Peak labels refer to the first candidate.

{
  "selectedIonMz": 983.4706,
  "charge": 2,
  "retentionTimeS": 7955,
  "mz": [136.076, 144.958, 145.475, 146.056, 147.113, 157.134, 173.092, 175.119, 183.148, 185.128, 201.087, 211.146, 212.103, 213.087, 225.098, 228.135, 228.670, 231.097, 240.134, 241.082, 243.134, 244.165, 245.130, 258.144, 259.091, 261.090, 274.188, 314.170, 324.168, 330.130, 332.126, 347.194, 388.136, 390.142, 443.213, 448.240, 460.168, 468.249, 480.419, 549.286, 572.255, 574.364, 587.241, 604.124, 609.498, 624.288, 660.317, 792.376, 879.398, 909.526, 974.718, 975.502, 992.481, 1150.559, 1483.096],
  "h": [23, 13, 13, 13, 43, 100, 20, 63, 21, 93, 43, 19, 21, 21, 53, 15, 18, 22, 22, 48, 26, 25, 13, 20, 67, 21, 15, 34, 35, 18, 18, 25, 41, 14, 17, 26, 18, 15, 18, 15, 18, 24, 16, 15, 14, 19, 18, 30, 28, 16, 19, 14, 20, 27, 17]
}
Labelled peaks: 147.113 y1; 347.194 y3; 448.240 y4; 549.286 y5; 792.376 y7; 879.398 y8; 992.481 y9; 1150.559 y11; 185.128 b2; 314.170 b3; 443.213 b4; 572.255 b5; 258.144 y2-H2O; 660.317 y6-NH3; 157.134 a2; 388.136 int EEE
Sequences that fit:
* AIEEEMLSALSDQTTAEK [firm, 99%]
Calculated monoisotopic mass: 1964.9249 Da
Share of listed intensity explained: 38%
Order not fixed by the main ion series: A1-I2, M6-L7, S8-A9, D12-Q13, A16-E17

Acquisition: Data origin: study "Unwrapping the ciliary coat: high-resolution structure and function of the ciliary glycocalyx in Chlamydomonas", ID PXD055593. In terms of species, the sample is from Chlamydomonas reinhardtii. Recorded for this sample: strain: M32; genotype: wild type; material: isolated cilia. Digestion protease: trypsin. Peptides were fragmented with HCD and the spectra were recorded on Q Exactive HF.